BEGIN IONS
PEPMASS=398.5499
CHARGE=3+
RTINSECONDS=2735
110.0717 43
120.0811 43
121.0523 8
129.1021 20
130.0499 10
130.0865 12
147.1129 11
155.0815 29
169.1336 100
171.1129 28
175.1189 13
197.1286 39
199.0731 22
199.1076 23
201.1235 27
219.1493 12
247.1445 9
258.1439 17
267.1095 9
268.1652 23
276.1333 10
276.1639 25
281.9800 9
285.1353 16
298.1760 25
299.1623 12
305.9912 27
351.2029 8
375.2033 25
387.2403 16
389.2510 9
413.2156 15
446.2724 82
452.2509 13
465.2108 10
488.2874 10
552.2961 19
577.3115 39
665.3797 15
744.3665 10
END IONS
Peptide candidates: {"VFQLEMGLTR": "secure, 99%"}
Molecular formula: C53H88N14O15S
Explained intensity: 30%
Bond coverage: 8 of 9
Protein: Chondroitin sulfate N-acetylgalactosaminyltransferase 2 (CSGALNACT2, Q8N6G5)
Location: 156-165
Observed mass: 1192.628 Da
Annotated peaks: {"175.1189": "y_1", "276.1639": "y_2", "389.2510": "y_3", "446.2724": "y_4", "577.3115": "y_5", "247.1445": "b_2", "375.2033": "b_3", "488.2874": "b_4", "219.1493": "a_2", "120.0811": "imm. F"}

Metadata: The sample was prepared from Homo sapiens. Protease: trypsin. Fragmentation: HCD.